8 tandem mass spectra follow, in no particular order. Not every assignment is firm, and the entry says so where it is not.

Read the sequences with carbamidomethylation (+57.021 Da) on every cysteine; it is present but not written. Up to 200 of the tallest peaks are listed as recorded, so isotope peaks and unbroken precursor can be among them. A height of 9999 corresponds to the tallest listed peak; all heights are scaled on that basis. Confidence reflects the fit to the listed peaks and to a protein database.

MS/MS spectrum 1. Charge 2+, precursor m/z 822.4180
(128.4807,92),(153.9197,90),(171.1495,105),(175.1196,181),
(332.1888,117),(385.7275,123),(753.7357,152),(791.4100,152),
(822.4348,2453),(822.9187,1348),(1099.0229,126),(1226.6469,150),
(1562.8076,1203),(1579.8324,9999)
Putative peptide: RM(+15.99)NPSINVVAQENR, 0.60
Peak assignments: 175.1196 y1, 1226.6469 b11

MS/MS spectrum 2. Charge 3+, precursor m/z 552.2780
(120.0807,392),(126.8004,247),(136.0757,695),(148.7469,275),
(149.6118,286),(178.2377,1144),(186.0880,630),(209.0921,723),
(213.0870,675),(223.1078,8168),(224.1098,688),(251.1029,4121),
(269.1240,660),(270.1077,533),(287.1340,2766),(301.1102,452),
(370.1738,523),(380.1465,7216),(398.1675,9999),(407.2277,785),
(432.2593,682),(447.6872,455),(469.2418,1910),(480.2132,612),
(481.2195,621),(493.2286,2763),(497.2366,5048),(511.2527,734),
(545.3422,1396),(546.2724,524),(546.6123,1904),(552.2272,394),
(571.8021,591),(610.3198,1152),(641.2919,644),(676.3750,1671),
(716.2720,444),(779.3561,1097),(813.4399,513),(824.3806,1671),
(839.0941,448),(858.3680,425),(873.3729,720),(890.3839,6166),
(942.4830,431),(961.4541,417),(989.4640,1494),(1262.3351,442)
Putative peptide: QPESASLEHMLGSLR, 0.90
Error: -1.4 ppm | Order taken from the database: Q1-A5, S6-L7, G12-R15
Peak assignments: 432.2593 y4, 545.3422 y5, 676.3750 y6, 813.4399 y7, 407.2277 y7++, 942.4830 y8, 571.8021 y10++, 209.0921 b2-NH3, 824.3806 b8-H2O, 961.4541 b9-H2O, 481.2195 b9-H2O++, 546.2724 p-H2O+++, 546.6123 p-NH3+++

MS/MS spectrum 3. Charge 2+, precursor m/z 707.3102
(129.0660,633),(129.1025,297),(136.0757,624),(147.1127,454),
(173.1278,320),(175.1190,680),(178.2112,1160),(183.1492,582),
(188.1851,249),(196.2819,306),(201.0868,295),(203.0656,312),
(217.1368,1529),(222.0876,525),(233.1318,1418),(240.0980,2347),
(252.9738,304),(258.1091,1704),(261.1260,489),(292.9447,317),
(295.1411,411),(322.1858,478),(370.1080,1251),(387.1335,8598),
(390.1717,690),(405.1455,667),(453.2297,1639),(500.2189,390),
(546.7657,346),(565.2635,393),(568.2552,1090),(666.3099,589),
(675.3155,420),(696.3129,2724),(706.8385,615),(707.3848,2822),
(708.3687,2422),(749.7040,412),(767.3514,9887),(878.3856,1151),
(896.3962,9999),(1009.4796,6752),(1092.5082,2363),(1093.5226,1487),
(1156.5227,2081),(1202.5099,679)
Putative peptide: EQM(+15.99)LEAQDMFR, 0.99
Error: -0.4 ppm | Order taken from the database: E1-Q2
Peak assignments: 175.1190 y1, 322.1858 y2, 453.2297 y3, 568.2552 y4, 696.3129 y5, 767.3514 y6, 896.3962 y7, 1009.4796 y8, 1156.5227 y9, 258.1091 b2, 405.1455 b3, 878.3856 y7-H2O, 240.0980 b2-H2O, 387.1335 b3-H2O, 500.2189 b4-H2O, 675.3155 p-CH4SO++, 201.0868 internal-EA, 233.1318 internal-M(+15.99)L-CO, 261.1260 internal-M(+15.99)L, 390.1717 internal-M(+15.99)LE

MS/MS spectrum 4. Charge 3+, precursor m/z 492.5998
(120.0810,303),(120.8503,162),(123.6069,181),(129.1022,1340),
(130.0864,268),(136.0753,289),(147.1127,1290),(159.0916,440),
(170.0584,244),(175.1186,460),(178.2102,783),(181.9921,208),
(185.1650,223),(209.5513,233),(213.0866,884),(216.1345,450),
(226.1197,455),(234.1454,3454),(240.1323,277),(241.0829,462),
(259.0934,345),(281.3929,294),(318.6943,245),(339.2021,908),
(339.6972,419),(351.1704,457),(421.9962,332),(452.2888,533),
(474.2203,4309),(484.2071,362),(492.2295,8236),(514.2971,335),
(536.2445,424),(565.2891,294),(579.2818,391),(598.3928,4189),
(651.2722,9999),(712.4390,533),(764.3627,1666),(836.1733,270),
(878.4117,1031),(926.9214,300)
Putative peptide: TRYDDINPQLLK, 0.90
Error: -0.3 ppm | Order taken from the database: T1-D4, P8-L11
Peak assignments: 147.1127 y1, 598.3928 y5, 712.4390 y6, 536.2445 b4, 651.2722 b5, 764.3627 b6, 878.4117 b7, 129.1022 y1-H2O, 130.0864 y1-NH3, 226.1197 internal-PQ, 339.2021 internal-PQL, 452.2888 internal-PQLL, 136.0753 imm(Y)

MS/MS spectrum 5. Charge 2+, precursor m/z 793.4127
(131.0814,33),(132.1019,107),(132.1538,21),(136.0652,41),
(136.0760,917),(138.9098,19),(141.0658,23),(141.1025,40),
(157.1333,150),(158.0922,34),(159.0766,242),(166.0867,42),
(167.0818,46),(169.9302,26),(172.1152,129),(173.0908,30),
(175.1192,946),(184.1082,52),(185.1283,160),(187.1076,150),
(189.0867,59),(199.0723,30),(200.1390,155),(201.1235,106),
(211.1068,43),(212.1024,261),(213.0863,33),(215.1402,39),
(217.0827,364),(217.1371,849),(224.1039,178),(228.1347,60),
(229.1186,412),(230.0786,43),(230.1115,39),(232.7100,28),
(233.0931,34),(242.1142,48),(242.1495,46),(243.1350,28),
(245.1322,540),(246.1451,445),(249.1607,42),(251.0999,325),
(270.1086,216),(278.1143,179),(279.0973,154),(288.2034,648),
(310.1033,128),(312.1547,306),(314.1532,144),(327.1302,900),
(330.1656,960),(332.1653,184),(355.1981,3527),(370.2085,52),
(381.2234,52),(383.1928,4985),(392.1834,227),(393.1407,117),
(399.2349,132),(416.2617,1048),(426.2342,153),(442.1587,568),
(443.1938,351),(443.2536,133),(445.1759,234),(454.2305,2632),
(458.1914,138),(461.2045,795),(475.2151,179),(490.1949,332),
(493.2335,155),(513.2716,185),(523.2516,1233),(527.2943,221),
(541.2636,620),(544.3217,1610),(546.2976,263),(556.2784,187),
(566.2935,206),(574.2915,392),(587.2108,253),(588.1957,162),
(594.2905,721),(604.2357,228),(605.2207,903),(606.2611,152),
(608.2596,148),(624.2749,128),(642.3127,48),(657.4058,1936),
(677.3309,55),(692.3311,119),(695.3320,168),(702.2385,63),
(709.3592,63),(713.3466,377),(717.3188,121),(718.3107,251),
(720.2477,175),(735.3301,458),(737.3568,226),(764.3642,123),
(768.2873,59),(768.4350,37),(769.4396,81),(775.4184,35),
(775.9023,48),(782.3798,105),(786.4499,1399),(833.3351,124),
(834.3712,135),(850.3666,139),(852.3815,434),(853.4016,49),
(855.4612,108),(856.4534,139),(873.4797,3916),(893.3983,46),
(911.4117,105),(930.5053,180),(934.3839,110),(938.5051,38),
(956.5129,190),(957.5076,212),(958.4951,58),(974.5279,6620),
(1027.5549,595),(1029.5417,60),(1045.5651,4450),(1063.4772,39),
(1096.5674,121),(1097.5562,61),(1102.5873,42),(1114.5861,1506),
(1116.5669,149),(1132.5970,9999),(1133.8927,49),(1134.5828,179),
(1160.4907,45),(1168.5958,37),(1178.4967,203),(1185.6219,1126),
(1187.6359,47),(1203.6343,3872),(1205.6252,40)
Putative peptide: (-17.03)-QSALASATSELQQLR, 0.99
Error: +0.1 ppm | Order taken from the database: Q1-S2
Peak assignments: 175.1192 y1, 288.2034 y2, 416.2617 y3, 544.3217 y4, 657.4058 y5, 786.4499 y6, 873.4797 y7, 974.5279 y8, 1045.5651 y9, 1132.5970 y10, 1203.6343 y11, 199.0723 b2, 270.1086 b3, 383.1928 b4, 454.2305 b5, 541.2636 b6, 713.3466 b8, 158.0922 y1-NH3, 399.2349 y3-NH3, 527.2943 y4-NH3, 768.4350 y6-H2O, 855.4612 y7-H2O, 856.4534 y7-NH3, 956.5129 y8-H2O, 957.5076 y8-NH3, 1027.5549 y9-H2O, 1114.5861 y10-H2O, 1185.6219 y11-H2O, 523.2516 b6-H2O, 594.2905 b7-H2O, 695.3320 b8-H2O, 911.4117 b10-H2O, 242.1142 a3, 355.1981 a4, 426.2342 a5, 131.0814 internal-SA-CO, 141.0658 internal-SA-H2O, 157.1333 internal-AL-CO, 159.0766 internal-SA, 173.0908 internal-AT, 185.1283 internal-AL, 189.0867 internal-TS, 212.1024 internal-ASA-H2O, 215.1402 internal-EL-CO, 217.0827 internal-SE, 230.1115 internal-ASA, 242.1495 internal-LQ, 243.1350 internal-EL, 312.1547 internal-SEL-H2O, 330.1656 internal-SEL, 370.2085 internal-LQQ

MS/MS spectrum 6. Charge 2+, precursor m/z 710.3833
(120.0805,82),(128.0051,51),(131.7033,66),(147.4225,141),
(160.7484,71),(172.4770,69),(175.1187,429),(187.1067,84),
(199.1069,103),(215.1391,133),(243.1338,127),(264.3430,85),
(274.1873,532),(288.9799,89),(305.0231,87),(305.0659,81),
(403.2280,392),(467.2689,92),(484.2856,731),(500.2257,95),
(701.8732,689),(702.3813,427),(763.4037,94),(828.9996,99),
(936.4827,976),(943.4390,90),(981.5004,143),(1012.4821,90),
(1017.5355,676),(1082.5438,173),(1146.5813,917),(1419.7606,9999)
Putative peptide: RVLDFAISDEVR, 0.90
Error: +0.2 ppm | Order taken from the database: R1-D4, F5-D9
Peak assignments: 175.1187 y1, 274.1873 y2, 403.2280 y3, 936.4827 y8, 484.2856 b4, 1017.5355 b9, 1146.5813 b10, 467.2689 b4-NH3, 701.8732 p-NH3++, 1419.7606 p, 120.0805 imm(F), 702.3813 p-NH3++ 13C

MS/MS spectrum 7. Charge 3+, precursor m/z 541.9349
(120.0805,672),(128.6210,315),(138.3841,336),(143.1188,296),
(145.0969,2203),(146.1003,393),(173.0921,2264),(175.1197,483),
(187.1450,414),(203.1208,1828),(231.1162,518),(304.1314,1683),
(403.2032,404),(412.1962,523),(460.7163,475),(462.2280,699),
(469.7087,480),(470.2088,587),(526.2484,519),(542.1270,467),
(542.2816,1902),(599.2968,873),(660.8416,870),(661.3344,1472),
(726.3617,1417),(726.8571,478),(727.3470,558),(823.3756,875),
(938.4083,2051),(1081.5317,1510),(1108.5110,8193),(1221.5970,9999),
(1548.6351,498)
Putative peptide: TAMVIGIDSHHDATR, 0.99
Error: -0.4 ppm | Order taken from the database: T1-A2, S9-H10, D12-T14
Peak assignments: 175.1197 y1, 462.2280 y4, 599.2968 y5, 823.3756 y7, 412.1962 y7++, 938.4083 y8, 469.7087 y8++, 526.2484 y9++, 1108.5110 y10, 1221.5970 y11, 660.8416 y12++, 726.3617 y13++, 173.0921 b2, 304.1314 b3, 403.2032 b4, 145.0969 a2, 203.1208 internal-MV-CO, 231.1162 internal-MV, 146.1003 a2 13C, 726.8571 y13++ 13C

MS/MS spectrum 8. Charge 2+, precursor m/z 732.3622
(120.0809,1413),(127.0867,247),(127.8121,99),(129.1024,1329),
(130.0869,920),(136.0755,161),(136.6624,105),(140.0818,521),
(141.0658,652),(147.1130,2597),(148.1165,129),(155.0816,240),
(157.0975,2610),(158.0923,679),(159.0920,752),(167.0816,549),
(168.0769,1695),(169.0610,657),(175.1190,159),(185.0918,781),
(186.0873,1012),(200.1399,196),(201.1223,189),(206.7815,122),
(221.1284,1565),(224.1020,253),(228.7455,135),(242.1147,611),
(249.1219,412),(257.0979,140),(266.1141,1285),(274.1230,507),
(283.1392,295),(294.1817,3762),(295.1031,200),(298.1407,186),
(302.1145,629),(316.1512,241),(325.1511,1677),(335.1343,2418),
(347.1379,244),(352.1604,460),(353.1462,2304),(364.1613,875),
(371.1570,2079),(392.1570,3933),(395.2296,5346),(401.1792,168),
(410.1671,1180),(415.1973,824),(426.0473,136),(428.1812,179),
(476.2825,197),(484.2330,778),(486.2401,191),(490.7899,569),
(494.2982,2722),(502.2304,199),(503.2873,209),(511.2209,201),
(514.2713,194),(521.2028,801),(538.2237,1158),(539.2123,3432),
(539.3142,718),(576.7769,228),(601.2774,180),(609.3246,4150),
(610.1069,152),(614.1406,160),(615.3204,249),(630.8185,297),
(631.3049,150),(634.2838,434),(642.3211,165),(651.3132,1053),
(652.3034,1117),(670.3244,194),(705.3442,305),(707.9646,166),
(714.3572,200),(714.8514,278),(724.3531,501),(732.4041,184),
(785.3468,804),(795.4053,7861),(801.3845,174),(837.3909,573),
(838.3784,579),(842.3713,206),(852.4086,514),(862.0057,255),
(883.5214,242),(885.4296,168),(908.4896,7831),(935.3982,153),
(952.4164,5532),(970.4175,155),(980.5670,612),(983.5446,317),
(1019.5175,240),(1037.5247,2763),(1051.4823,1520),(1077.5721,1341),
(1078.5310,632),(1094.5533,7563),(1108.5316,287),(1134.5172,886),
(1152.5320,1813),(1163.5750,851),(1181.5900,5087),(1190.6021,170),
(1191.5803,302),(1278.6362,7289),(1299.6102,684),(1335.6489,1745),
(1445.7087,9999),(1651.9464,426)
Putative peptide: QGPSGELWDVTFK, 0.99
Error: +0.4 ppm | Order taken from the database: none
Peak assignments: 147.1130 y1, 294.1817 y2, 395.2296 y3, 494.2982 y4, 609.3246 y5, 795.4053 y6, 908.4896 y7, 1037.5247 y8, 1094.5533 y9, 1181.5900 y10, 1278.6362 y11, 1335.6489 y12, 186.0873 b2, 283.1392 b3, 129.1024 y1-H2O, 130.0869 y1-NH3, 476.2825 y4-H2O, 1019.5175 y8-H2O, 1163.5750 y10-H2O, 630.8185 y11-H2O++, 631.3049 y11-NH3++, 168.0769 b2-H2O, 169.0610 b2-NH3, 266.1141 b3-NH3, 352.1604 b4-H2O, 353.1462 b4-NH3, 410.1671 b5-NH3, 538.2237 b6-H2O, 539.2123 b6-NH3, 651.3132 b7-H2O, 837.3909 b8-H2O, 838.3784 b8-NH3, 952.4164 b9-H2O, 1051.4823 b10-H2O, 1152.5320 b11-H2O, 1299.6102 b12-H2O, 158.0923 a2, 127.0867 internal-GP-CO, 155.0816 internal-GP, 157.0975 internal-PS-CO, 167.0816 internal-PS-H2O, 185.0918 internal-PS, 201.1223 internal-VT, 221.1284 internal-TF-CO, 224.1020 internal-GPS-H2O, 242.1147 internal-GPS, 249.1219 internal-TF, 298.1407 internal-DVT-H2O, 302.1145 internal-WD, 316.1512 internal-DVT, 371.1570 internal-PSGE, 401.1792 internal-WDV, 415.1973 internal-LWD, 502.2304 internal-WDVT, 670.3244 internal-PSGELW, 120.0809 imm(F), 159.0920 imm(W), 148.1165 y1 13C

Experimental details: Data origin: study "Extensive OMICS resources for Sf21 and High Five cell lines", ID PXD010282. The study's record names Spodoptera frugiperda and Trichoplusia ni. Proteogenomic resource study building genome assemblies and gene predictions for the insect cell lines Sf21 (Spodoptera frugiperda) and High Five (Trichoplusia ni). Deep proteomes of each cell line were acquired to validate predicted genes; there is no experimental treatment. Enzyme used for proteolysis: trypsin. These are deconvoluted peaks, so an ion of higher charge, the precursor included, can appear at its 1+ m/z.